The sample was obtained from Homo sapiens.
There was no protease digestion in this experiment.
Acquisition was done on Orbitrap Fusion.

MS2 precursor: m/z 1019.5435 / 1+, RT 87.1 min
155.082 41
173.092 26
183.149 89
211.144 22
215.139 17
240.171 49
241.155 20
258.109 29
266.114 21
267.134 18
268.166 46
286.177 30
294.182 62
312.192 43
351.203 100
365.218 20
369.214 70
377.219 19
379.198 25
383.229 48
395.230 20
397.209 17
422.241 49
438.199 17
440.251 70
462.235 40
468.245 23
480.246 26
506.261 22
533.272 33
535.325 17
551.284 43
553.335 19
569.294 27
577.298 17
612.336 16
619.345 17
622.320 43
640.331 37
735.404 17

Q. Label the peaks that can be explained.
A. 267.13 -> y2 +TF; 258.11 -> b3 +AEG; 468.25 -> b5 +PI; 569.29 -> b6 +T; 640.33 -> b7 +A; 551.28 -> b6-H2O; 622.32 -> b7-H2O; 735.40 -> b8-H2O; 173.09 -> a2; 440.25 -> a5; 612.34 -> a7

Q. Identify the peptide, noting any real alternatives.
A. AEGPITALTF (very strong)

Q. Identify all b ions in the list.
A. b3, b5, b6 and b7.

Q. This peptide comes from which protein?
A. Solute carrier family 12 member 9 (SLC12A9, Q9BXP2), residues 861 to 870.

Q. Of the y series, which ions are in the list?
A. y2.

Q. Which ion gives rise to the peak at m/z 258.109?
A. m/z 258.109 = b3; the first 3 residues (AEG), charge 1+.